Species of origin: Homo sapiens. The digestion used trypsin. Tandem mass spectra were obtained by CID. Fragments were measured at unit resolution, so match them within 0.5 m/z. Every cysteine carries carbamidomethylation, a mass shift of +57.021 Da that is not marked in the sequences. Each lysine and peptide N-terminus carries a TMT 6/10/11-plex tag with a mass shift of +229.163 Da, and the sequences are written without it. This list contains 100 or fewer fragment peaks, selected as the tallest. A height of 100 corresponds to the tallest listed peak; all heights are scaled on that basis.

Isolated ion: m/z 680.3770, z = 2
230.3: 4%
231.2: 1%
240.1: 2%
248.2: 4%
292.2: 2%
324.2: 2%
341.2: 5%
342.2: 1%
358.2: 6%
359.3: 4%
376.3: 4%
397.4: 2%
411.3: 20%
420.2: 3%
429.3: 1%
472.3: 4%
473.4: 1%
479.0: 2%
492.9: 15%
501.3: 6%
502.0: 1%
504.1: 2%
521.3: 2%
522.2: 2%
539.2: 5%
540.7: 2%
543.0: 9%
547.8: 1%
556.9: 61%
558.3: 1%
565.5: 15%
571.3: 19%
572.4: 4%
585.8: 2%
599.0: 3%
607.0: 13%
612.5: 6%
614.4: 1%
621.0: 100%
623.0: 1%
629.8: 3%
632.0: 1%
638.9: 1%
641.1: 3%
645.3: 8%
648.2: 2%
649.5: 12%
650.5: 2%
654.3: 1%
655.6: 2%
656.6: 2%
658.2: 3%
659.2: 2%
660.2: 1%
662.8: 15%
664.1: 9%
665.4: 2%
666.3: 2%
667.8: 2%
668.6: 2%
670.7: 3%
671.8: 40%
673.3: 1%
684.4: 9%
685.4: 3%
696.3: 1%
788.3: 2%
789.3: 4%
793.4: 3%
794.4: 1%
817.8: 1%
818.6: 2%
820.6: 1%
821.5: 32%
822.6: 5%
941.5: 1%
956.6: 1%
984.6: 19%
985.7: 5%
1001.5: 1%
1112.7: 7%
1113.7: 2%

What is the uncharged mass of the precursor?
1358.739 Da = 2 × (m/z − 1.00728).

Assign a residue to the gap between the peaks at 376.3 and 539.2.
The gap is 162.9, which matches tyrosine (Y), residue mass 163.1.

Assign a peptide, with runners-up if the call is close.
* ELVLHYQQT - 99%

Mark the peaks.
{"248.2": "y2", "358.2": "y3-H2O", "376.3": "y3", "411.3": "b5++", "472.3": "b2", "473.4": "b2 isotope", "501.3": "y8++", "521.3": "y4-H2O", "539.2": "y4", "556.9": "b7++", "571.3": "b3", "572.4": "b3 isotope", "621.0": "b8++", "658.2": "y5-H2O", "659.2": "y5-H2O isotope", "671.8": "prec-H2O++", "684.4": "b4", "685.4": "b4 isotope", "789.3": "y6", "821.5": "b5", "822.6": "b5 isotope", "984.6": "b6", "985.7": "b6 isotope", "1112.7": "b7", "1113.7": "b7 isotope"}